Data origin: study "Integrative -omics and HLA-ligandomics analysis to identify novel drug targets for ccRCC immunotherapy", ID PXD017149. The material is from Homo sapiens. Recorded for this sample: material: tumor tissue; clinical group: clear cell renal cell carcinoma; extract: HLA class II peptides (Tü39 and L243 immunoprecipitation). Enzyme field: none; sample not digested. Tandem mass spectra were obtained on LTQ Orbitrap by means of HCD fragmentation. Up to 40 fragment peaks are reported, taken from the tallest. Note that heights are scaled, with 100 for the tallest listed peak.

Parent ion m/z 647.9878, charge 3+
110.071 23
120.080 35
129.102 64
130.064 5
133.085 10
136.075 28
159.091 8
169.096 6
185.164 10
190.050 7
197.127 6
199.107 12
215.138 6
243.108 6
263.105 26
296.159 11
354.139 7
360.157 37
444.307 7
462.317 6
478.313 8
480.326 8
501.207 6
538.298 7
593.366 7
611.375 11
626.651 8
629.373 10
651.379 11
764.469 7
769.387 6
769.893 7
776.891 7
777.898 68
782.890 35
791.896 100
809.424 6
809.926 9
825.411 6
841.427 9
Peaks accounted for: 263.105: y2 +PM(+15.99), 360.157: y3 +P, 354.139: b4, 501.207: b5 +F, 841.427: b8 +LRA, 791.896: b15(2+), 199.107: y2-64, 296.159: y3-64, 782.890: b15-18(2+), 626.651: p-64(3+), 243.108: internal GGQ, 120.080: Imm-F
Hits:
- (-17.03)-QGGQFLRAVAQRCPSPPM(+15.99) (0.90)
Mods: cyclisation to pyroglutamate on the N-terminus and oxidation on M18
Share of listed intensity explained: 44%
From protein: Palmitoyl-protein thioesterase 1 (PPT1, P50897)
Taxon: Homo sapiens
Residues whose order the peaks leave open: Q1-Q4, L6-A8, V9-S15, P17-M18